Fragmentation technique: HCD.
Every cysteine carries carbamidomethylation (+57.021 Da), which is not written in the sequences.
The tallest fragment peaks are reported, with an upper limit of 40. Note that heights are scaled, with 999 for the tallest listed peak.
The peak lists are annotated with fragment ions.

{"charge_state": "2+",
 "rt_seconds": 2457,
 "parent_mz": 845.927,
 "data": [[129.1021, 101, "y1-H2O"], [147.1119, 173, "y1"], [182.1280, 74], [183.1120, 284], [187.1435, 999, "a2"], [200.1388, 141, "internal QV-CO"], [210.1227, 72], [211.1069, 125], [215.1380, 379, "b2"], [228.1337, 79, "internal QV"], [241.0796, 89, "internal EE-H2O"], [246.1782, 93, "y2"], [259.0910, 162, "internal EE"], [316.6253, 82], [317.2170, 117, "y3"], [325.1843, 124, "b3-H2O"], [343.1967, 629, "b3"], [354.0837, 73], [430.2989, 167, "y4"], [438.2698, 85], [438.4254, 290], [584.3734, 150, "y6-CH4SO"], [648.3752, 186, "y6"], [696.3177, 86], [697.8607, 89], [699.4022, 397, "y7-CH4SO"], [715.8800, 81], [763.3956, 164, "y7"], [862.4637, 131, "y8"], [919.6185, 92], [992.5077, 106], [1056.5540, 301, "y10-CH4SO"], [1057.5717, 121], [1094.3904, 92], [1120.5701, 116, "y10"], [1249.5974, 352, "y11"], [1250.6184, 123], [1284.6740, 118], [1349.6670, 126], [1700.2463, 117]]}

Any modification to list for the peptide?
Yes, the peptide bears oxidation on M11.

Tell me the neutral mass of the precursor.
The m/z less the proton mass (1.00728), all multiplied by 2, is 1689.839 Da.

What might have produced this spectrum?
TLQVEEEVDAM(ox)LAVK, very strong

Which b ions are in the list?
b2 and b3.